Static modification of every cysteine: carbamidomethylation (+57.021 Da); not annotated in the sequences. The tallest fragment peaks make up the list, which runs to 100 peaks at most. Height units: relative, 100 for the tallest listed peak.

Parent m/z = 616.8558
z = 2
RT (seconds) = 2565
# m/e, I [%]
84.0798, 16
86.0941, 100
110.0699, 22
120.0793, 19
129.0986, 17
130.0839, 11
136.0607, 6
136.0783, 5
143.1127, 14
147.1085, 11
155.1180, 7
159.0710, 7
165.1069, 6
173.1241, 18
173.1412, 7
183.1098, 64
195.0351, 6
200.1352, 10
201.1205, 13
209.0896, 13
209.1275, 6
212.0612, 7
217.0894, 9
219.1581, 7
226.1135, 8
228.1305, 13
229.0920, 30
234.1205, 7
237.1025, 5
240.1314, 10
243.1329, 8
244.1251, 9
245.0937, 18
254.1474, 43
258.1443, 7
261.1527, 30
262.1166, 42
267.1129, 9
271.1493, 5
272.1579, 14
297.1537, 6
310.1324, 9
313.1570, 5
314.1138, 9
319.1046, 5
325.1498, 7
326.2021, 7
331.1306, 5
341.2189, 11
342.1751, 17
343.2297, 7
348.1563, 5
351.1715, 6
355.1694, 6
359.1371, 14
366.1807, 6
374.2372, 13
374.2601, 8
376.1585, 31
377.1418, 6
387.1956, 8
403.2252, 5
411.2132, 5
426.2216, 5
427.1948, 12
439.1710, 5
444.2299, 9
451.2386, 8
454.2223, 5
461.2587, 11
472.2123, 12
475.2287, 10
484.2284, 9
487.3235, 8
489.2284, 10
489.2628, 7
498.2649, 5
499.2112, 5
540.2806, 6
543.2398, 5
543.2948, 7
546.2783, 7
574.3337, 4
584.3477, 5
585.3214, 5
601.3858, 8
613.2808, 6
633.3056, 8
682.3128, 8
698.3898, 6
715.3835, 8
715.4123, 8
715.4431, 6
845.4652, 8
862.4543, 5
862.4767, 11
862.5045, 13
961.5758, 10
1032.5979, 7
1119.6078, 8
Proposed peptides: {"ISAVFNNILNK": "99%"}
Modifications: none
Theoretical neutral mass: 1231.6925 Da
Intensity explained: 44%
Cleavages seen: 8 of 10
Residues the ladder does not order: N10-K11
Fragment ions: [(84.0798, "immonium K-NH3"), (86.0941, "immonium L/I"), (120.0793, "immonium F"), (130.0839, "y1-NH3+"), (173.1241, "a2+"), (183.1098, "b2-H2O+"), (201.1205, "b2+"), (240.1314, "internal SAV-H2O"), (244.1251, "y2-NH3+"), (254.1474, "b3-H2O+"), (258.1443, "internal SAV"), (261.1527, "y2+"), (272.1579, "b3+"), (341.2189, "internal NIL"), (342.1751, "internal NNI"), (374.2372, "y3+"), (376.1585, "internal FNN"), (475.2287, "internal VFNN"), (487.3235, "y4+"), (584.3477, "y5-NH3+"), (698.3898, "y6-NH3+"), (715.4123, "y6+"), (845.4652, "y7-NH3+"), (862.4767, "y7+"), (1032.5979, "y9+"), (1119.6078, "y10+")]

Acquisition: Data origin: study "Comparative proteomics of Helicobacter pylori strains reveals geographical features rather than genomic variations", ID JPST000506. Sample details: organism: Helicobacter pylori. The peptides result from digestion with trypsin.